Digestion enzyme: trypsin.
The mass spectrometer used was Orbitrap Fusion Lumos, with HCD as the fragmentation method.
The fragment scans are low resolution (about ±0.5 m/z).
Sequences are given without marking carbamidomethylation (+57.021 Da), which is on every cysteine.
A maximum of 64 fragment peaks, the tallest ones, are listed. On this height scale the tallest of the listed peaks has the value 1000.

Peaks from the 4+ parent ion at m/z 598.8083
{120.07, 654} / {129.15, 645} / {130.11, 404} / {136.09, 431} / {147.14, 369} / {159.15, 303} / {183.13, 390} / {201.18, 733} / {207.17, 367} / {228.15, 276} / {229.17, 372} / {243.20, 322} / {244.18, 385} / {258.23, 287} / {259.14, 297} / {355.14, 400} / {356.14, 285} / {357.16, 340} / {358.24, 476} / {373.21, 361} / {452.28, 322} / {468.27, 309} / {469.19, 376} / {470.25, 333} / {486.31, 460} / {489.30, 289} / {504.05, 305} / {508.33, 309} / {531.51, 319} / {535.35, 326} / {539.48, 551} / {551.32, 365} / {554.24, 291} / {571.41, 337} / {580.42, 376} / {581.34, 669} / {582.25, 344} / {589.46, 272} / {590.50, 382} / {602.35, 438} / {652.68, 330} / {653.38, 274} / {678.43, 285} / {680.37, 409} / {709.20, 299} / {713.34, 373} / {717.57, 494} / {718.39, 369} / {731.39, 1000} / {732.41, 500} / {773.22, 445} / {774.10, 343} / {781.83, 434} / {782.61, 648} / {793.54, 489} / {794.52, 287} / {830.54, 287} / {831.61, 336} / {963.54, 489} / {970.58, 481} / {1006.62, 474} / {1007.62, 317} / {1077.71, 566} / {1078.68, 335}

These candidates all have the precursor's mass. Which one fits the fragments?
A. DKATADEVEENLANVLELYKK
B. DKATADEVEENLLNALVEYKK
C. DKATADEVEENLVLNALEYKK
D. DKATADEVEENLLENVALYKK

Option: A; peptide: DKATADEVEENLANVLELYKK. For the b and y ions, the match counts are 17 for A, 12 for B, 14 for C and 13 for D.

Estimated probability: 0.99
Interpreted peaks: 731.39 b7, 129.15 y1-H2O, 1077.71 y9, 732.41 b7 iso1, 717.57 y12²⁺, 793.54 y6, 1006.62 y8, 602.35 b6, 781.83 y13²⁺, 136.09 Imm-Y, 680.37 y5, 244.18 b2, 147.14 y1, 551.32 y4, 831.61 y14²⁺, 1078.68 y9 iso1, 1007.62 y8 iso1, 830.54 b8, 794.52 y6 iso1, 258.23 y2-NH3, 653.38 y11²⁺